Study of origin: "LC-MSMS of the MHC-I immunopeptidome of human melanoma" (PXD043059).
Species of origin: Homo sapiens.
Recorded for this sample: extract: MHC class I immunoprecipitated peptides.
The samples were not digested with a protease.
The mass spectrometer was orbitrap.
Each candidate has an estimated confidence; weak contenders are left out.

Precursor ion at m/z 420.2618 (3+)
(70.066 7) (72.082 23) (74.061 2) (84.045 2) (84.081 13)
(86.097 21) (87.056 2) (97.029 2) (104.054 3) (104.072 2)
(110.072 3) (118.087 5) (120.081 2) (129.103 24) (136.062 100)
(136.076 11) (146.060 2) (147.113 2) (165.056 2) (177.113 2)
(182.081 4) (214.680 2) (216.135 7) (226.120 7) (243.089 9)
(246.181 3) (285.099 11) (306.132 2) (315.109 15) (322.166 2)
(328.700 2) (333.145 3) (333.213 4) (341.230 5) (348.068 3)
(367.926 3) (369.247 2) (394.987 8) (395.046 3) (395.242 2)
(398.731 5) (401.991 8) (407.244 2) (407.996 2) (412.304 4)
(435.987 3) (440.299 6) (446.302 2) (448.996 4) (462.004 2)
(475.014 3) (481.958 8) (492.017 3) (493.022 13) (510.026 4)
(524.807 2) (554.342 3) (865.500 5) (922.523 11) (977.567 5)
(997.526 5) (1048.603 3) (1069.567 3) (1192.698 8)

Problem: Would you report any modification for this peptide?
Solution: No.

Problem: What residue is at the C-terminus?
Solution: Valine (V)

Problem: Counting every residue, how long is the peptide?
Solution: Length: 11 residues.

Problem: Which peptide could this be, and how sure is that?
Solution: RLAVNKMISKV
Certainty: secure

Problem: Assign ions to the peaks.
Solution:
| m/z | ion |
|---|---|
| 118.087 | y1 |
| 246.181 | y2 |
| 333.213 | y3 |
| 446.302 | y4 |
| 341.230 | b3 |
| 440.299 | b4 |
| 554.342 | b5 |
| 407.244 | b7²⁺ |
| 398.731 | b7-NH3²⁺ |
| 412.304 | a4 |
| 72.082 | immonium V |
| 84.081 | immonium K-NH3 |
| 86.097 | immonium L/I |
| 87.056 | immonium N |
| 104.054 | immonium M |

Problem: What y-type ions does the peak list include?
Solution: y1, y2, y3 and y4.